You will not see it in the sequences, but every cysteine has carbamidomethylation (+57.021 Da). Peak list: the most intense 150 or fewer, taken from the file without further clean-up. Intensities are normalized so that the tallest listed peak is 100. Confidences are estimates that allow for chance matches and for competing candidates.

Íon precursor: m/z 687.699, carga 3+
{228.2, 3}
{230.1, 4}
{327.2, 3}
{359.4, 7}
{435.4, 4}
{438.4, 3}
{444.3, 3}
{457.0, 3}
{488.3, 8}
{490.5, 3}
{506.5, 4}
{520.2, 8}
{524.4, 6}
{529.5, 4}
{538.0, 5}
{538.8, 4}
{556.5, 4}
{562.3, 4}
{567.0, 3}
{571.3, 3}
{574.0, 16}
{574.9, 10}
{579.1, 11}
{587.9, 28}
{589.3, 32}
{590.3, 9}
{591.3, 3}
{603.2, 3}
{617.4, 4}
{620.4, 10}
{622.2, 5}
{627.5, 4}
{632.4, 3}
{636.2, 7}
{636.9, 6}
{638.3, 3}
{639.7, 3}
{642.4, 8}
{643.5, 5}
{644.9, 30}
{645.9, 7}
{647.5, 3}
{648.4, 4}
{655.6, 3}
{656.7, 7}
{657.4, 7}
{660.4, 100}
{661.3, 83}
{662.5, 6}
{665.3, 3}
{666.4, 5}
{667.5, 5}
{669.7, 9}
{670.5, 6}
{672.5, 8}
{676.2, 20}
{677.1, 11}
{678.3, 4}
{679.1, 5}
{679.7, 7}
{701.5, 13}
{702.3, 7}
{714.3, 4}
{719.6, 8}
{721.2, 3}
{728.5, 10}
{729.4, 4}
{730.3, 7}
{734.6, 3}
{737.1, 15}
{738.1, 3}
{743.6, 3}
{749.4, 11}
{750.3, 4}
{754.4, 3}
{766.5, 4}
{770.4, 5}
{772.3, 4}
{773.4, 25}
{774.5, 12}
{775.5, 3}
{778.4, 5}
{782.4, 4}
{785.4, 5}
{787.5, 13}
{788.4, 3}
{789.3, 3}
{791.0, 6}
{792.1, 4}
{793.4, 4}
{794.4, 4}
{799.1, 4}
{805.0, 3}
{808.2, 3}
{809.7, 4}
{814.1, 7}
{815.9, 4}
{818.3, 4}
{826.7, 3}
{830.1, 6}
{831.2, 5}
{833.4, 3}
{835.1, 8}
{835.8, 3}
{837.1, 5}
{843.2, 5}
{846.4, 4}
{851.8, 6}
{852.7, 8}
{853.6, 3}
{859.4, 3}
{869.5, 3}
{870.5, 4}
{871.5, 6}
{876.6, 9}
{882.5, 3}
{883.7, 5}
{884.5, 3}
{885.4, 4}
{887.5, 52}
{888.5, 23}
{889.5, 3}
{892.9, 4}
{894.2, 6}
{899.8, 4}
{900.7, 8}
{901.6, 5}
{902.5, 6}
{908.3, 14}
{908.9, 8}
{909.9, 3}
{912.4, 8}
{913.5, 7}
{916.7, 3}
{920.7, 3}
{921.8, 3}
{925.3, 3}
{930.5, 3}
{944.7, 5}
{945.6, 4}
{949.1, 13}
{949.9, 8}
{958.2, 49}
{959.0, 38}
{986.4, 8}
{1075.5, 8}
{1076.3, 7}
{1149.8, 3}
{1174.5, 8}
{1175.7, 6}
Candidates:
  TKYNLEYYVNLATELVK, 99%
Modified residues: none | Calculated monoisotopic mass: 2060.0830 Da | Bond coverage: 12 of 16 | Stretches of unproven order: T1-K2, Y3-L5, E14-L15
Ion assignments: 230.1 b2+, 488.3 y4+, 587.9 b9++, 589.3 y5+, 590.3 y5+ isotope, 620.4 b5+, 642.4 y6-H2O+, 644.9 b10++, 660.4 y6+, 701.5 b11++, 737.1 b12++, 749.4 b6+, 750.3 b6+ isotope, 773.4 y7+, 774.5 y7+ isotope, 787.5 b13++, 887.5 y8+, 888.5 y8+ isotope, 908.9 b15++, 912.4 b7+, 949.1 b16-H2O++, 958.2 b16++, 986.4 y9+, 1075.5 b8+, 1174.5 b9+

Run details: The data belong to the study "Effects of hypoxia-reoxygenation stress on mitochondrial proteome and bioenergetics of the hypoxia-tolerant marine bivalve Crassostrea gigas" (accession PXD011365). The sample was sourced from Magallana gigas. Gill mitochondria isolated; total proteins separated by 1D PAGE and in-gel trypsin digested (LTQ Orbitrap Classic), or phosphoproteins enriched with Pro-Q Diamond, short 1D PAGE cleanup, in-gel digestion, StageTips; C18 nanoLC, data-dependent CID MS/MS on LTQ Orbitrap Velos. Sample conditions: material: gill mitochondria; extract: phosphoprotein-enriched mitochondrial proteins. The digesting enzyme was trypsin. MS2 resolution: low (0.5 m/z tolerance).